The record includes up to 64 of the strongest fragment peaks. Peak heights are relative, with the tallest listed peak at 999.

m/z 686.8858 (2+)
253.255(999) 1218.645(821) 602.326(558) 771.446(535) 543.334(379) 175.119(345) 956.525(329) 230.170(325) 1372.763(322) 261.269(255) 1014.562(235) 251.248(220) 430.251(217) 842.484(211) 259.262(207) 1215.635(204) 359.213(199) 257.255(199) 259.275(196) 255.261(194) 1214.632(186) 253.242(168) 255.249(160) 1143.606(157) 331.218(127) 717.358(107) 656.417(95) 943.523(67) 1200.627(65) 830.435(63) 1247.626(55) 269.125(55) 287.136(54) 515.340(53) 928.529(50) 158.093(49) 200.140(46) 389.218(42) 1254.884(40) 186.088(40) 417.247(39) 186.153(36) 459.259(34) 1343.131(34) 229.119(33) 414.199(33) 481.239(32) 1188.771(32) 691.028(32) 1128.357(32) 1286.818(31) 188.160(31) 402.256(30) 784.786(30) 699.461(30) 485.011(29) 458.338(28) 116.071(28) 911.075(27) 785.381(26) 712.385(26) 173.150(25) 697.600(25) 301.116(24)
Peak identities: b3 = 543.334 | y1 = 175.119 | whole tag = 230.170 | parent = 1372.763 | y9 = 1014.562 | b2 = 430.251 | b1 = 359.213 | a1 = 331.218 | y6 = 717.358 | b4 = 656.417 | y8 = 943.523 | y7 = 830.435 | y2-NH3 = 287.136 | a3 = 515.340 | y1-NH3 = 158.093 | internal QVGE = 414.199 | a2 = 402.256
Top hit: [TMT6plex]-Q[Deamidated]ALLQVGEER [99%]
Matched intensity: 29%
Bond coverage: 5 of 9
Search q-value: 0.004
From protein: Laminin, alpha 1/2 (MGAL_10B063677, A0A8B6CWL8)
Residues: 2424-2433
Taxon: Mytilus galloprovincialis
Precursor neutral mass: 1371.757 Da
Order not shown by the fragments: Q5-E9

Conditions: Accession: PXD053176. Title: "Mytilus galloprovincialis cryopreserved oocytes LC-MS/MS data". Organism: Mytilus galloprovincialis. Sample conditions: material: oocytes; multiplexed conditions: seawater control, DMSO 1.5 M, ethylene glycol 1.5 M, each cryoprotectant with flash freezing or monitored slow freezing; fraction: 2. Proteolysis was carried out with trypsin. The instrument used was LTQ Orbitrap Elite.